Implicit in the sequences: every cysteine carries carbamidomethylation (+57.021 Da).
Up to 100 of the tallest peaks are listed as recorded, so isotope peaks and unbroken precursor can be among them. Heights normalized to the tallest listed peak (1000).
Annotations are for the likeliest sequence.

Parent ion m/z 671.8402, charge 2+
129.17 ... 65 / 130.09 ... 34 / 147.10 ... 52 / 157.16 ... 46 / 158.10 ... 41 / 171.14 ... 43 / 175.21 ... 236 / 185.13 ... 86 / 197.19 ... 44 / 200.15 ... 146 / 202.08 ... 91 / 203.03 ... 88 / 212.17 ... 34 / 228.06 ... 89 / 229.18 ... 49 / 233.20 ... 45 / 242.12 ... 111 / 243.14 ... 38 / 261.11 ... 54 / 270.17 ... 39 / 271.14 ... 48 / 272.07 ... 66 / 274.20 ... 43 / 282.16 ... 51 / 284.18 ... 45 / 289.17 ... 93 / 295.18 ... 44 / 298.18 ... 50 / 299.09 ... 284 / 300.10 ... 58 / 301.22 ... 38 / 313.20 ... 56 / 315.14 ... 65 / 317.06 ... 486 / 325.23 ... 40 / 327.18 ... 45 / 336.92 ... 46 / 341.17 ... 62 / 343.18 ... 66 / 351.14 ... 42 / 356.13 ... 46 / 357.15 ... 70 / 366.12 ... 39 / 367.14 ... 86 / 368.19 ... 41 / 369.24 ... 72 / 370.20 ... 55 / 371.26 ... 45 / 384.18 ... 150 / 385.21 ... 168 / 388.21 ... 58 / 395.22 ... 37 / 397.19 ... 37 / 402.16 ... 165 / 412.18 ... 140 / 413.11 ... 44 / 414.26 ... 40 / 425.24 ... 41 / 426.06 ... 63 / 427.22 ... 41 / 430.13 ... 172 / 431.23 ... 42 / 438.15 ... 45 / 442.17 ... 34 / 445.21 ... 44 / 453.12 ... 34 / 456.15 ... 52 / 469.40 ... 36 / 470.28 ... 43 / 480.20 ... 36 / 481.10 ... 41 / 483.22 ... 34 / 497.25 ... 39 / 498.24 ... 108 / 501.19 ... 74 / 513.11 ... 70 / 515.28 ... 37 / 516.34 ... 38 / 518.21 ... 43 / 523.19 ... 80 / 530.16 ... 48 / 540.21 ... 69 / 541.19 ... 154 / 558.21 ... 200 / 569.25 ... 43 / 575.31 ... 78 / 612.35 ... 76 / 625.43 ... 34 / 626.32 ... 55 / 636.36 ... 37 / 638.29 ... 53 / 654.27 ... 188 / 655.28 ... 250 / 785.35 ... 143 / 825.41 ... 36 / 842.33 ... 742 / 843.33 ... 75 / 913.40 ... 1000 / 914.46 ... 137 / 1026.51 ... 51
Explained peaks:
175.21	y1 +R
289.17	y2 +N
431.23	y4 +AA
518.21	y5 +S
575.31	y6 +G
785.35	y8 +IP
842.33	y9 +G
913.40	y10 +A
203.03	b2 +DS
317.06	b3 +N
430.13	b4 +I
558.21	b6 +AG
271.14	y2-H2O
272.07	y2-NH3
343.18	y3-NH3
655.28	y7-NH3
384.18	y8-H2O++
185.13	b2-H2O
299.09	b3-H2O
412.18	b4-H2O
483.22	b5-H2O
540.21	b6-H2O
541.19	b6-NH3
402.16	a4
654.27	b7-NH3 or y7-H2O
843.33	y9 13C
914.46	y10 13C
ID: DSNIAGIPGSAANR (0.99)
Formula: C54H91N19O21 | Theoretical neutral mass: 1341.6637 Da | Error: +1.6 ppm | Measured neutral mass: 1341.666 Da

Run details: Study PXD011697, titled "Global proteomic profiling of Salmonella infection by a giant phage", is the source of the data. Taxonomy: Salmonella phage SPN3US. Recorded for this sample: material: cells; medium: M9CA medium with glucose. The proteins had been digested by trypsin. Spectra from Orbitrap Fusion Lumos. Fragments were measured at unit resolution, so match them within 0.5 m/z.